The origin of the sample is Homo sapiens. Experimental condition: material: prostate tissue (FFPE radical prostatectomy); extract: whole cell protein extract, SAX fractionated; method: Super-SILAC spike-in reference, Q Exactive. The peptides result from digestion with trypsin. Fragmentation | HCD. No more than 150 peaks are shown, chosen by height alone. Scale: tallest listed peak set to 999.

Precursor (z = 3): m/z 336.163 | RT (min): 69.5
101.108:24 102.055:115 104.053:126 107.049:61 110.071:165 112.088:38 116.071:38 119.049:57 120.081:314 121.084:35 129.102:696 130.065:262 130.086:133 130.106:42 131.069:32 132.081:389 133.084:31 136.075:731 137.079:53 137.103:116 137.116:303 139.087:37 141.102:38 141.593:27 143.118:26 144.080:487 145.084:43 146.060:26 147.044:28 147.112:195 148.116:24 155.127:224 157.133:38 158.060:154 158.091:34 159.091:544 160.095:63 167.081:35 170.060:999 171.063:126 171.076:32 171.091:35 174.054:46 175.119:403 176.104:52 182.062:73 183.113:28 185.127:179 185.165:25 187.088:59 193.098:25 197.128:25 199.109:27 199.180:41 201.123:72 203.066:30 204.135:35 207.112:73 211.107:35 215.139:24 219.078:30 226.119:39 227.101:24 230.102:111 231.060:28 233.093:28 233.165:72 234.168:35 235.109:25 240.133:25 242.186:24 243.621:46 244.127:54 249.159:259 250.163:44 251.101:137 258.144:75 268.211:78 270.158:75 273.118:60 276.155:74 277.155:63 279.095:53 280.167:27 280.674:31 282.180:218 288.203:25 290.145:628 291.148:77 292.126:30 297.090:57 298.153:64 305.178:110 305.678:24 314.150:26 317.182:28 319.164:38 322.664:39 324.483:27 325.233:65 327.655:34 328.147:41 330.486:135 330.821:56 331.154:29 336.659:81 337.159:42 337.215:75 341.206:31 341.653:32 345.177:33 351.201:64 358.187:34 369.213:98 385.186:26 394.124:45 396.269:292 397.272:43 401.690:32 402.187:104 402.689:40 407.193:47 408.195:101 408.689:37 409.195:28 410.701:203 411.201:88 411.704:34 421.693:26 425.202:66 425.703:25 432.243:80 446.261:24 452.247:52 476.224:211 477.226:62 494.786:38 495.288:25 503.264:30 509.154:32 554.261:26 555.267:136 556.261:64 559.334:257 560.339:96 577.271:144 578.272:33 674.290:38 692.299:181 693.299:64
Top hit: WKDTWDR (confident)
Chemical formula: C46H63N13O13
Calculated mass: 1005.4668 Da
Intensity explained: 24%
Bonds covered: 6 of 6
Taxon: Homo sapiens
Observed mass: 1005.467 Da
Peak labels:
imm K: 101.108
imm R-NH3: 112.088
b2²⁺: 158.091
imm W: 159.091
imm W M+1: 160.095
y1: 175.119
y3-NH3²⁺: 230.102
y2-NH3: 273.118
y2: 290.145
y2 M+1: 291.148
b2-NH3: 298.153
p-NH3³⁺: 330.486
p-NH3³⁺ M+1: 330.821
p-NH3³⁺ M+2: 331.154
internal-KDT: 345.177
y6-H2O²⁺: 401.690
y6-NH3²⁺: 402.187
y6-NH3²⁺ M+1: 402.689
y6²⁺: 410.701
y6²⁺ M+1: 411.201
y6²⁺ M+2: 411.704
y3: 476.224
y3 M+1: 477.226
y4: 577.271
y4 M+1: 578.272
y5-H2O: 674.290
y5: 692.299
y5 M+1: 693.299